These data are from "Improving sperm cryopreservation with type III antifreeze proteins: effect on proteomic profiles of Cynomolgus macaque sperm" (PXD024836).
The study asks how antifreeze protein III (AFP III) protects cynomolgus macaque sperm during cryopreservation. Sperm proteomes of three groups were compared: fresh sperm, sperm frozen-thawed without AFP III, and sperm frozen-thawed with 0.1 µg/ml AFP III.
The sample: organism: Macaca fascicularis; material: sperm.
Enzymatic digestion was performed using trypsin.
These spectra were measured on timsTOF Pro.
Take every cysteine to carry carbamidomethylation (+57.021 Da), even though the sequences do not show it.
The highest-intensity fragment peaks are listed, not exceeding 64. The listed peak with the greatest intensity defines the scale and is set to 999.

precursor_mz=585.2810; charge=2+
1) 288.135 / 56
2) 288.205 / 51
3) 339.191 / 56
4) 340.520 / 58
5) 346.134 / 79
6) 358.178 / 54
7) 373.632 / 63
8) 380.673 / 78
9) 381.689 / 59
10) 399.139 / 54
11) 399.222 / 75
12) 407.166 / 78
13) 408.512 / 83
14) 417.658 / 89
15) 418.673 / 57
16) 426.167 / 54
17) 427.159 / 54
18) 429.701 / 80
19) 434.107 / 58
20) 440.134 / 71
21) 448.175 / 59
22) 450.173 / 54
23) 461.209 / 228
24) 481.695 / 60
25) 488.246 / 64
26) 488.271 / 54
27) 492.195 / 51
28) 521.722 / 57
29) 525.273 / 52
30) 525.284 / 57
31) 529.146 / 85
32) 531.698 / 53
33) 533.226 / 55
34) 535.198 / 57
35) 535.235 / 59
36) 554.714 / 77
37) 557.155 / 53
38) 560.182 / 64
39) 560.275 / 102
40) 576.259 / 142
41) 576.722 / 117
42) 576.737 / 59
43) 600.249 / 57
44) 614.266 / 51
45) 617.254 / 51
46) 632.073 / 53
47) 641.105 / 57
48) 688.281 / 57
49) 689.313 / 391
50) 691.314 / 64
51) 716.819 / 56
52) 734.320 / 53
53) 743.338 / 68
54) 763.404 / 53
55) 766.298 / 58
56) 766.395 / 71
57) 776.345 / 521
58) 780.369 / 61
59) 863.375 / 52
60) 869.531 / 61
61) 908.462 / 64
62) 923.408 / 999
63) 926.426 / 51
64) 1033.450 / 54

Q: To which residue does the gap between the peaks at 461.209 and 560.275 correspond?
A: Between the peaks lies a gap of 99.066, matching valine (V), for which the residue mass is 99.068.

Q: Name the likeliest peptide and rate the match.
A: {"FVFSEVNGDR": 0.99}

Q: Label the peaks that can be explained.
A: y4 (461.209) | y5 (560.275) | y6 (689.313) | y7 (776.345) | y8 (923.408) | b8-NH3 (863.375)